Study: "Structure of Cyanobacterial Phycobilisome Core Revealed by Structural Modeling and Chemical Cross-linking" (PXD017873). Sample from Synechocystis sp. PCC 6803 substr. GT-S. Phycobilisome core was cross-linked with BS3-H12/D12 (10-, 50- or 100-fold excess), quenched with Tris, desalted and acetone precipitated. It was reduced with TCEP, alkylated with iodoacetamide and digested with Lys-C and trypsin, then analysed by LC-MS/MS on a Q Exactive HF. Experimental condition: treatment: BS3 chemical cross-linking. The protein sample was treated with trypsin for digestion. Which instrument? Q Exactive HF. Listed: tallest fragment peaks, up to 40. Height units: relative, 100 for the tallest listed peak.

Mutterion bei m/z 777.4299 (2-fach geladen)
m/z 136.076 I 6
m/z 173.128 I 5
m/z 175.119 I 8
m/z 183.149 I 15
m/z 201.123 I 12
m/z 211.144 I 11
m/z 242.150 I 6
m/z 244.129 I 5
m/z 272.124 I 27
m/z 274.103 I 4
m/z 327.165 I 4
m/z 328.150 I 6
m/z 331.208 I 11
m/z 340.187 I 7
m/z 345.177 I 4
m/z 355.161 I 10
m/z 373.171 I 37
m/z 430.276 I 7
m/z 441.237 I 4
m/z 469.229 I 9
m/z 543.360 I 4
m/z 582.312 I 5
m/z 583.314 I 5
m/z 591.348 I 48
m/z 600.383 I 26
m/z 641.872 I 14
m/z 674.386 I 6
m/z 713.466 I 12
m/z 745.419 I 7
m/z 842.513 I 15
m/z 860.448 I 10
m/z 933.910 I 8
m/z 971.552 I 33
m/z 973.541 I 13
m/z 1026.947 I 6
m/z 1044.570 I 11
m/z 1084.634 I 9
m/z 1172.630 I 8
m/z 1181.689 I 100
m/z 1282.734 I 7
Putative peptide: GDVTPIEEIGLVGVR (prob. 99%)
Modifications: none
Theoretical neutral mass: 1552.8461 Da
Mass error: -0.5 ppm
Explained intensity: 83%
Cleavages seen: 11 of 14
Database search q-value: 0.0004
From protein: Allophycocyanin alpha chain (apcA, Q01951)
Order not fixed by the main ion series: G1-V3, G13-V14
Interpreted peaks:
m/z 173.128: internal-VT-CO
m/z 175.119: y1
m/z 183.149: internal-PI-CO
m/z 201.123: internal-VT
m/z 211.144: internal-PI
m/z 244.129: a3
m/z 272.124: b3
m/z 331.208: y3
m/z 340.187: internal-PIE
m/z 345.177: a4
m/z 355.161: b4-H2O
m/z 373.171: b4
m/z 430.276: y4
m/z 441.237: internal-TPIE
m/z 469.229: internal-PIEE
m/z 543.360: y5
m/z 582.312: internal-PIEEI
m/z 583.314: b6
m/z 591.348: y11^2
m/z 600.383: y6
m/z 641.872: y12^2
m/z 713.466: y7
m/z 842.513: y8
m/z 971.552: y9
m/z 1084.634: y10
m/z 1181.689: y11
m/z 1282.734: y12